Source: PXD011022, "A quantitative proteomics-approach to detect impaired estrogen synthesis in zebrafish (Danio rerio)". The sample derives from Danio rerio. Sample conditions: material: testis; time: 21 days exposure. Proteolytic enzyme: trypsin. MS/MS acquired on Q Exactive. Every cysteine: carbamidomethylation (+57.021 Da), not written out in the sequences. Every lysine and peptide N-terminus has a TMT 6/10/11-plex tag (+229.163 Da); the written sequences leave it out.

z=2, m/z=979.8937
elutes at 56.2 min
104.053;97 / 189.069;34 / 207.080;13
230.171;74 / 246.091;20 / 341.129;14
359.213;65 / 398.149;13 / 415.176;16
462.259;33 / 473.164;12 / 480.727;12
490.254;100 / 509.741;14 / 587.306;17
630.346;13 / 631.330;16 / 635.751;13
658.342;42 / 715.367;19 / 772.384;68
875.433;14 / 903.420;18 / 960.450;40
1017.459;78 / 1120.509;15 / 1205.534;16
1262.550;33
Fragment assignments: 104.05 imm. M, 189.07 y2-H2O, 207.08 y2, 230.17 whole tag, 246.09 y3-H2O, 359.21 b1, 462.26 a2, 490.25 b2, 587.31 b3, 630.35 a4, 658.34 b4, 715.37 b5, 772.38 b6, 875.43 a7, 903.42 b7, 960.45 b8, 1017.46 b9, 1205.53 b11, 1262.55 b12
Putative peptide: EMPAGGMGGMGGMGGMGGMG, near certain
Mods: only the fixed ones; Chemical formula: C73[13C]4H128N21[15N]O25S6; Intensity explained: 86%; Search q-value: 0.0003; Source protein: 60 kDa heat shock protein, mitochondrial (hspd1, Q803B0); Location: 555-574; Measured neutral mass: 1957.773 Da; Order not fixed by the main ion series: M10-G11, M13-G18, M19-G20